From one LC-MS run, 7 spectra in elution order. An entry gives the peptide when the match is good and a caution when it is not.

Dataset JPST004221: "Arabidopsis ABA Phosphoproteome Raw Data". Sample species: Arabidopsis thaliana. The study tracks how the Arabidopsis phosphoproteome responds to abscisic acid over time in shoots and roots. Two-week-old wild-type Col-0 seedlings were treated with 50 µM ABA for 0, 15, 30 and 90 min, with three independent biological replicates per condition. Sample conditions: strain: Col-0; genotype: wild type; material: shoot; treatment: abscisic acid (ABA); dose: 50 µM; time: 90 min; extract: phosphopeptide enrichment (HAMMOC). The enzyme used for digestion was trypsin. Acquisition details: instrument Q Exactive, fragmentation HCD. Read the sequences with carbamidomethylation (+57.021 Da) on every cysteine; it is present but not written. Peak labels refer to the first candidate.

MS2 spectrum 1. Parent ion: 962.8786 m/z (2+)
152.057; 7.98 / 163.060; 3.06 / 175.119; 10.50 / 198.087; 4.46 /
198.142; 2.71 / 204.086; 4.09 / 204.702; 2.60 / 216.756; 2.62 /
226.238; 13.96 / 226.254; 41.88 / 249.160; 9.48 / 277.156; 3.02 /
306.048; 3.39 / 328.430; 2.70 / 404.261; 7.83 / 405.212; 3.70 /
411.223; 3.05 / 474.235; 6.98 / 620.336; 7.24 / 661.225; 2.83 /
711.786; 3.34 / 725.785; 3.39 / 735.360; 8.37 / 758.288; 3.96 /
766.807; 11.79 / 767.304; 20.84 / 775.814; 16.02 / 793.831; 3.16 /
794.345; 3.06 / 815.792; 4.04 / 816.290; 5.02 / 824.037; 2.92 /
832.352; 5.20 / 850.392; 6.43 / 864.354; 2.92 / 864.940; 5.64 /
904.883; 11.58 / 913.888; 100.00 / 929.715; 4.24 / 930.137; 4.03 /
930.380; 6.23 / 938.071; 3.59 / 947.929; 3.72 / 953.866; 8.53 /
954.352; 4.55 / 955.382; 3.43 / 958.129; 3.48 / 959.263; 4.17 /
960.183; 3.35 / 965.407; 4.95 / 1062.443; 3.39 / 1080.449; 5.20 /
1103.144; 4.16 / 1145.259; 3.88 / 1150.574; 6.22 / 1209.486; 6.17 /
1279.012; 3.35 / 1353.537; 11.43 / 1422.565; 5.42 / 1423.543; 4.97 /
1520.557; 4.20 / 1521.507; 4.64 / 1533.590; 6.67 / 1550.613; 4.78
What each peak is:
| m/z | ion |
|---|---|
| 913.888 | precursor-H3PO4++ |
| 775.814 | y14-H3PO4++ |
| 1353.537 | y12 |
| 175.119 | y1 |
| 249.160 | a2 |
| 953.866 | precursor-H2O++ |
| 735.360 | y6 |
| 404.261 | y3 |
| 620.336 | y5 |
| 474.235 | b4-H3PO4 |
| 850.392 | y7 |
| 1209.486 | y10 |
| 1422.565 | y13-H3PO4 |
| 832.352 | y15-H3PO4++ |
| 1080.449 | y9 |
| 816.290 | y14-NH3++ |
| 965.407 | y8 |
| 1550.613 | y14-H3PO4 |
| 1521.507 | b13 |
| 954.352 | precursor-NH3++ |
| 1520.557 | y13 |
| 815.792 | y14-H2O++ |
| 405.212 | b3 |
| 1062.443 | y9-H2O |
| 711.786 | y13-H3PO4++ |
| 277.156 | b2 |
Ranking: {"YLQS[Phospho]GSEDDDDTDTKR": "98%"}

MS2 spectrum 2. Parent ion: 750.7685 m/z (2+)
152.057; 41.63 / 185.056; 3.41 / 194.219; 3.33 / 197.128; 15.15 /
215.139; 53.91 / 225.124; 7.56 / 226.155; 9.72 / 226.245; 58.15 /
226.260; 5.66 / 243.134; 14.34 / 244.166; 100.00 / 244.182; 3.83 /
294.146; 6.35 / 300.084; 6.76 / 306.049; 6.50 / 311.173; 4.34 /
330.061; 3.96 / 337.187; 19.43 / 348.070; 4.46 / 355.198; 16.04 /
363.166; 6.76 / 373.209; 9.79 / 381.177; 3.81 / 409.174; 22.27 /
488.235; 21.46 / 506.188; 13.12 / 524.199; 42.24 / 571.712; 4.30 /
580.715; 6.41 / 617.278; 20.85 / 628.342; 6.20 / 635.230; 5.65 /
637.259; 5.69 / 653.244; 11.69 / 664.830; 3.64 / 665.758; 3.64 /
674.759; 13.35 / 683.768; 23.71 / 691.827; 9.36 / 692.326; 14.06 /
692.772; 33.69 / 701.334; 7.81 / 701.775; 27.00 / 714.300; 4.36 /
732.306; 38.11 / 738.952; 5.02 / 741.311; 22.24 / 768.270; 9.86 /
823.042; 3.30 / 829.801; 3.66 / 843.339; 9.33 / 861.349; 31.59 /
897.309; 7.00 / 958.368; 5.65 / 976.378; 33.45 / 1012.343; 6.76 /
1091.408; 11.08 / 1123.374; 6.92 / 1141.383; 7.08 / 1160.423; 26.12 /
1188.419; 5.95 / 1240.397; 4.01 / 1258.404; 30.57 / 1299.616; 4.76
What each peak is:
| m/z | ion |
|---|---|
| 244.166 | y2 |
| 215.139 | a2 |
| 732.306 | y6 |
| 976.378 | y8 |
| 861.349 | y7 |
| 1258.404 | y10 |
| 701.775 | precursor-H3PO4++ |
| 1160.423 | y10-H3PO4 |
| 488.235 | y4 |
| 617.278 | y5 |
| 355.198 | y3-H2O |
| 243.134 | b2 |
| 1091.408 | y9 |
| 373.209 | y3 |
| 226.155 | y2-H2O |
| 843.339 | y7-H2O |
| 225.124 | b2-H2O |
| 580.715 | y10-H3PO4++ |
| 637.259 | y11-H3PO4++ |
| 958.368 | y8-H2O |
| 714.300 | y6-H2O |
| 1240.397 | y10-H2O |
Ranking: {"EIS[Phospho]DDEDEDEPK": "99%"}

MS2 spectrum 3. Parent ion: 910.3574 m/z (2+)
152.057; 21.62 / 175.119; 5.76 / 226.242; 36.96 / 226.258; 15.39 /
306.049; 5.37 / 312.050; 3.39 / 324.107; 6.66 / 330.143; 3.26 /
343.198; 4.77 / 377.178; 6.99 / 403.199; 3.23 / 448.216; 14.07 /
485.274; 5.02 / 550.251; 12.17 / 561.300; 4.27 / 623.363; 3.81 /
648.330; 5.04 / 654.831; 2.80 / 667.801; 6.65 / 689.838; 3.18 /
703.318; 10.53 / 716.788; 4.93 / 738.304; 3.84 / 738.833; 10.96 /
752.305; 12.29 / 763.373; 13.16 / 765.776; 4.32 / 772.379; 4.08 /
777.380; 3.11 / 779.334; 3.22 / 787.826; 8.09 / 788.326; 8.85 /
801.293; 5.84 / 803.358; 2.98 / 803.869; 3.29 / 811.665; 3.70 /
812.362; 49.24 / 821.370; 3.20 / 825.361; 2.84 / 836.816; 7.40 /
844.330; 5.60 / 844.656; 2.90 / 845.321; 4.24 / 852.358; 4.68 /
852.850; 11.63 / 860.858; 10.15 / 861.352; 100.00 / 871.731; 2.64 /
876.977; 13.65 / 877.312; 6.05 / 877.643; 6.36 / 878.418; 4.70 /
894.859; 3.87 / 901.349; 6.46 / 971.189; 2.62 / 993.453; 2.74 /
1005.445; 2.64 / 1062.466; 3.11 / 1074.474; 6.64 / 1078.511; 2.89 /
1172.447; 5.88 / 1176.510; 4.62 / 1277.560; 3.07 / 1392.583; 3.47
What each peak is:
| m/z | ion |
|---|---|
| 448.216 | y4 |
| 377.178 | y3 |
| 901.349 | precursor-H2O++ |
| 175.119 | y1 |
| 648.330 | y6 |
| 878.418 | y8 |
| 1176.510 | y11-H3PO4 |
| 561.300 | y5 |
| 1392.583 | y13-H3PO4 |
| 330.143 | b4 |
| 777.380 | y7 |
| 1062.466 | y10-H3PO4 |
| 1277.560 | y12-H3PO4 |
| 993.453 | y9 |
Ranking: {"GANSDTNS[Phospho]DTESIASDR": "95%"}

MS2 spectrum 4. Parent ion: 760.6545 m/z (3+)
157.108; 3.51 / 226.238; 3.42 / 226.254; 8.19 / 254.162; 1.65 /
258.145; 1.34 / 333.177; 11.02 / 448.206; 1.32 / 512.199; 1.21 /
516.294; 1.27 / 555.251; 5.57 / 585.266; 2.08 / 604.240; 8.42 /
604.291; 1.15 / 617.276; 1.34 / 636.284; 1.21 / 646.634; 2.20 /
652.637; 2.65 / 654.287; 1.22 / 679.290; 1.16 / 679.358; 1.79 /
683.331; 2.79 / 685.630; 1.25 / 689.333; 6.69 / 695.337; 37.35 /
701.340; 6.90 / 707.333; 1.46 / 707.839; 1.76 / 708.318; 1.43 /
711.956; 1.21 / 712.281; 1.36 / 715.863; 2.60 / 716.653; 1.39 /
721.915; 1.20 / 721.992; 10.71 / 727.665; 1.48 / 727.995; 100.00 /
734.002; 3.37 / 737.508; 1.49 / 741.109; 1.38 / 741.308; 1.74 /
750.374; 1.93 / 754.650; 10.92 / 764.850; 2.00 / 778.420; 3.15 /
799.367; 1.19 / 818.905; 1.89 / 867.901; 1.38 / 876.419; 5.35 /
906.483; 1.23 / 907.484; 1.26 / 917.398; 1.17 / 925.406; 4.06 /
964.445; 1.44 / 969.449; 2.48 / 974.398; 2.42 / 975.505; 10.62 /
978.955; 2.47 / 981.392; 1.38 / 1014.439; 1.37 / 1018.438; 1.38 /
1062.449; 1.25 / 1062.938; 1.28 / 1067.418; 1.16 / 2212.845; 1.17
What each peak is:
| m/z | ion |
|---|---|
| 727.995 | precursor-H3PO4+++ |
| 333.177 | y3 |
| 754.650 | precursor-H2O+++ |
| 975.505 | b8-H3PO4 |
| 604.240 | y10++ |
| 555.251 | y10-H3PO4++ |
| 925.406 | y8-H3PO4 |
| 778.420 | b6 |
| 715.863 | b12-H3PO4++ |
| 974.398 | b15++ |
| 585.266 | y5 |
| 764.850 | b12++ |
| 679.358 | b5 |
| 707.839 | b11++ isotope |
| 254.162 | b2 |
| 707.333 | b11++ |
| 867.901 | b14-H3PO4++ |
| 1018.438 | b17-H3PO4++ |
| 258.145 | y2-H2O |
| 448.206 | y4 |
| 516.294 | b4 |
| 907.484 | b7 isotope |
| 906.483 | b7 |
| 654.287 | y6-H3PO4 |
| 512.199 | y8++ |
| 799.367 | b13-H3PO4++ |
| 1067.418 | b17++ |
Ranking: {"RPVYYVQS[Phospho]PSRDS[Phospho]HDGEK": "95%"}

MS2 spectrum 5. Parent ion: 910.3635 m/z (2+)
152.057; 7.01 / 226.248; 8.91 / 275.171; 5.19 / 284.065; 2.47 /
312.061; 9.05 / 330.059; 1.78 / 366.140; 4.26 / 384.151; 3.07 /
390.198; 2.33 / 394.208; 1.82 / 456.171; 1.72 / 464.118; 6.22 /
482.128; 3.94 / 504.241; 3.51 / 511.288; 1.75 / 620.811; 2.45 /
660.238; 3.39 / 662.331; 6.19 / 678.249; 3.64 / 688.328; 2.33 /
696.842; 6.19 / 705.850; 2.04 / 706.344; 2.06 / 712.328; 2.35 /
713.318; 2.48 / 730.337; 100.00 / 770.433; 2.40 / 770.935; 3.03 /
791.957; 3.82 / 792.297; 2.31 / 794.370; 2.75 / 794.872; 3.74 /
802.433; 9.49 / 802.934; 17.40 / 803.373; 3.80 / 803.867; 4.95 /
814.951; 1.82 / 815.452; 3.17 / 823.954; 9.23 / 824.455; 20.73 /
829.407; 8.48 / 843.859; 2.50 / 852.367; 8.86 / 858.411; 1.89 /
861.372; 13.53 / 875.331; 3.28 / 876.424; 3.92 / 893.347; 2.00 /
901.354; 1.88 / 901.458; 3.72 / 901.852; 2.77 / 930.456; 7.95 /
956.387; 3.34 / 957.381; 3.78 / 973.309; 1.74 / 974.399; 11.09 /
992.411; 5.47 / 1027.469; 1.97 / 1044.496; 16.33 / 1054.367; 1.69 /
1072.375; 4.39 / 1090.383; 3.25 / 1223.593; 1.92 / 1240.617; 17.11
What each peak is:
| m/z | ion |
|---|---|
| 730.337 | y7 |
| 1240.617 | y12 |
| 1044.496 | y10 |
| 861.372 | precursor-H3PO4++ |
| 312.061 | b3 |
| 829.407 | y8 |
| 930.456 | y9 |
| 662.331 | y13-H3PO4++ |
| 992.411 | b10-H3PO4 |
| 275.171 | y3 |
| 1072.375 | b10-H2O |
| 482.128 | b5-H3PO4 |
| 678.249 | b7-H3PO4 |
| 504.241 | y5 |
| 1090.383 | b10 |
| 901.852 | precursor-NH3++ |
| 713.318 | y7-NH3 |
| 284.065 | a3 |
| 620.811 | y12++ |
| 712.328 | y7-H2O |
| 390.198 | y4 |
| 792.297 | b8-H3PO4 |
| 705.850 | y14-H3PO4++ |
| 893.347 | b9-H3PO4 |
| 1027.469 | y10-NH3 |
| 1223.593 | y12-NH3 |
| 901.354 | precursor-H2O++ |
| 511.288 | int(PVNTV) |
| 973.309 | b9-H2O |
| 456.171 | int(PEND) |
Ranking: {"SGS[Phospho]ST[Phospho]PVNTVPENDGAK": "60%", "S[Phospho]GSST[Phospho]PVNTVPENDGAK": "30%"}
These differ only in where the modification sits.

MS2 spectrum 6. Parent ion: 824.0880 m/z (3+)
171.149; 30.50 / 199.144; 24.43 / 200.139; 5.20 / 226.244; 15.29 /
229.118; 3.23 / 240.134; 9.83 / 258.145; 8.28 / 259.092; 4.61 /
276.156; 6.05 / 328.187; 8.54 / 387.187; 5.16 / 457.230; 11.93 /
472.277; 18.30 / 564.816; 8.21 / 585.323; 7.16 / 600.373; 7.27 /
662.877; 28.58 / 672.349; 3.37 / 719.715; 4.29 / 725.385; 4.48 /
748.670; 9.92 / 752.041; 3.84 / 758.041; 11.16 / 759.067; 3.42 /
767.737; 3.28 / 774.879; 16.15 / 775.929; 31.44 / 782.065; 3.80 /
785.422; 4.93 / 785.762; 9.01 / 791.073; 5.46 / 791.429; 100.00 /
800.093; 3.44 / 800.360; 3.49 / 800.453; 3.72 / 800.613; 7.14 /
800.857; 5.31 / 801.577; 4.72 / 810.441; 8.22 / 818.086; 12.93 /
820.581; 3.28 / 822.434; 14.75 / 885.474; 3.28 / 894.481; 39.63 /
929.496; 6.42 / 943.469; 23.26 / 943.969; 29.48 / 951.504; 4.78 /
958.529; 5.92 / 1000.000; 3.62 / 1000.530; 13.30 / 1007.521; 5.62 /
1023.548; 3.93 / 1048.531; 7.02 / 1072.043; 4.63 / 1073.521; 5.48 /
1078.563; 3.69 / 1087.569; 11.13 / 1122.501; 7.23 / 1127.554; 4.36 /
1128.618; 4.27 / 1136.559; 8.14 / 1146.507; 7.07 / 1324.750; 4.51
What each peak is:
| m/z | ion |
|---|---|
| 791.429 | precursor-H3PO4+++ |
| 894.481 | y17-H3PO4++ |
| 775.929 | y14++ |
| 171.149 | a2 |
| 943.969 | y17++ isotope |
| 662.877 | y12++ |
| 199.144 | b2 |
| 943.469 | y17++ |
| 472.277 | y4 |
| 822.434 | b8-H3PO4 |
| 1000.530 | y9 |
| 818.086 | precursor-H2O+++ |
| 457.230 | b4 |
| 758.041 | y20+++ |
| 1087.569 | y20-H3PO4++ |
| 328.187 | b3 |
| 258.145 | y2-H2O |
| 810.441 | y15-H3PO4++ |
| 564.816 | y10++ |
| 1136.559 | y20++ |
| 600.373 | y5 |
| 585.323 | b5 |
| 1146.507 | b10 |
| 929.496 | y8 |
| 276.156 | y2 |
| 958.529 | y18-H3PO4++ |
| 1007.521 | y18++ |
| 200.139 | int(KA) |
| 387.187 | int(EEK) |
| 1072.043 | y19++ |
| 259.092 | int(EE) |
| 1324.750 | y12 |
| 1127.554 | y20-H2O++ |
| 1128.618 | y10 |
| 800.453 | y7 |
| 1000.000 | b18++ |
| 229.118 | int(VE) |
Ranking: {"VVEEKPAS[Phospho]PEPVKAEAEKPVEK": "99%"}

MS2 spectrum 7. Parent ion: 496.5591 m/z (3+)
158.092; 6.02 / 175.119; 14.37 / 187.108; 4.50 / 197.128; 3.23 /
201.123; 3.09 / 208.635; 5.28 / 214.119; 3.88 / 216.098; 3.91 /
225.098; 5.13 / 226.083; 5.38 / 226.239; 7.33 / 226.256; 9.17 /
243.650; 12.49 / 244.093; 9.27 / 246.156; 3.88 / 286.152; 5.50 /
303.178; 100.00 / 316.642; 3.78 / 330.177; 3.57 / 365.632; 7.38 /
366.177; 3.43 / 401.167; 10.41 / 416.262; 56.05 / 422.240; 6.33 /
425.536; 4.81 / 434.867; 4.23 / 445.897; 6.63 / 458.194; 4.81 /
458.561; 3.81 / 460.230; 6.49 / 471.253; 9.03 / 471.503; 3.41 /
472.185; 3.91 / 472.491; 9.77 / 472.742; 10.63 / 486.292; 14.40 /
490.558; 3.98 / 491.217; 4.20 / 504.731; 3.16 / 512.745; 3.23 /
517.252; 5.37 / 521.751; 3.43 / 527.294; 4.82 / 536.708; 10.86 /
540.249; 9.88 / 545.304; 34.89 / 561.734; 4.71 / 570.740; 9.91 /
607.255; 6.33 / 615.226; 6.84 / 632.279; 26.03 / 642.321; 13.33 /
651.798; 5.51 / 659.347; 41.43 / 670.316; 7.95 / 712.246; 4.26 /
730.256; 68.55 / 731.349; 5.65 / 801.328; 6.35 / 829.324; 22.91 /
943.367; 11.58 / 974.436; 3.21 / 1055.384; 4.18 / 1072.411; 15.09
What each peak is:
| m/z | ion |
|---|---|
| 303.178 | y3 |
| 730.256 | b6 |
| 416.262 | y4 |
| 659.347 | y6 |
| 545.304 | y5 |
| 632.279 | b6-H3PO4 |
| 829.324 | b7 |
| 1072.411 | b9 |
| 175.119 | y1 |
| 642.321 | y6-NH3 |
| 943.367 | b8 |
| 536.708 | b9++ |
| 244.093 | int(NE) |
| 365.632 | b6++ |
| 615.226 | b5 |
| 460.230 | b4-H3PO4 |
| 801.328 | a7 |
| 158.092 | y1-NH3 |
| 731.349 | b7-H3PO4 |
| 286.152 | y3-NH3 |
| 226.083 | int(NE-H2O) |
| 517.252 | b5-H3PO4 |
| 208.635 | y4++ |
| 527.294 | y5-H2O |
| 712.246 | b6-H2O |
| 1055.384 | b9-NH3 |
| 490.558 | precursor-H2O+++ |
| 472.185 | b8++ |
| 216.098 | int(NE-CO) |
| 214.119 | int(VN) |
| 246.156 | y2 |
| 316.642 | b6-H3PO4++ |
| 330.177 | y6++ |
| 366.177 | b7-H3PO4++ |
| 974.436 | b9-H3PO4 |
Ranking: {"SRS[Phospho]FGDVNEIGAR": "65%", "S[Phospho]RSFGDVNEIGAR": "30%"}
These differ only in where the modification sits.